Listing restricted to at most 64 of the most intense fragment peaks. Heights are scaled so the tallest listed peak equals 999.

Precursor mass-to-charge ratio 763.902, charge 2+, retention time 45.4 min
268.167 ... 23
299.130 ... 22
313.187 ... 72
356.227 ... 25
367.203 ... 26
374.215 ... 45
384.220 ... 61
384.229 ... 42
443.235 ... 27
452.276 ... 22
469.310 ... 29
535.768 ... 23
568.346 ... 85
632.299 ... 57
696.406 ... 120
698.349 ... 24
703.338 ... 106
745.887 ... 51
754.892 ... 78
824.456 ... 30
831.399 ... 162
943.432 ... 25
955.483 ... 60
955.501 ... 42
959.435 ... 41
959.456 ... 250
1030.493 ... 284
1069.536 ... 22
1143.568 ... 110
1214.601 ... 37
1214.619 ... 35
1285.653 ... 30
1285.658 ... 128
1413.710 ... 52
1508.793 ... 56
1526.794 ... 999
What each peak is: y4 374.215, y6 632.299, y7 703.338, y8 831.399, y9 959.456, y10 1030.493, y11 1143.568, y12 1214.619, y13 1285.653, y14 1413.710, b3 313.187, b6 568.346, b7 696.406, b8 824.456, y14-H2O++ 698.349, prec-H2O++ 754.892, prec 1526.794
Assignment: LQAALAQQAEEGAAR (very high, 99%)
Calculated mass: 1525.7849 Da | Backbone bonds with an ion: 10 of 14 | Measured neutral mass: 1525.789 Da | Order not fixed by the main ion series: G12-R15

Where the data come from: The proteins underwent trypsin digestion. What were the spectra measured on? timsTOF HT.